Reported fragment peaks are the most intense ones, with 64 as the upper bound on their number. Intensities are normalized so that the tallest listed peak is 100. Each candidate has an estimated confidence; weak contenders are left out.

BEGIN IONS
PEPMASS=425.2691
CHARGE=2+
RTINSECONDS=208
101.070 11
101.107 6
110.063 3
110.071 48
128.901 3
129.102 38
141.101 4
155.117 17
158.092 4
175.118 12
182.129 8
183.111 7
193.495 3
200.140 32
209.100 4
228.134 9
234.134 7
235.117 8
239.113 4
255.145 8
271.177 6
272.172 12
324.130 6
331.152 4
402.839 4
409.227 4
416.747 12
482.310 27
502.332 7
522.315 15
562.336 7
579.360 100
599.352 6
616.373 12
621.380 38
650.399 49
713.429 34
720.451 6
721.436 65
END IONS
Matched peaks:
- a1, 101.11
- y1-17, 158.09
- y1, 175.12
- b2-18, 182.13
- b2-17, 183.11
- b2, 200.14
- y2-17, 255.15
- b3, 271.18
- y2, 272.17
- y4, 482.31
- y5-17, 562.34
- y5, 579.36
- y6, 650.40
- y7, 721.44
Best match: KAAPPLPR (99%)
Molecular formula: C39H68N12O9
Calculated mass: 848.5232 Da
Mass error: +0.5 ppm
Matched intensity: 53%
Bonds covered: 6 of 7
Precursor neutral mass: 848.524 Da
Residues whose order the peaks leave open: P5-L6

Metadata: Sample conditions: material: cells. Proteolytic enzyme: trypsin. Acquired on Orbitrap Fusion Lumos.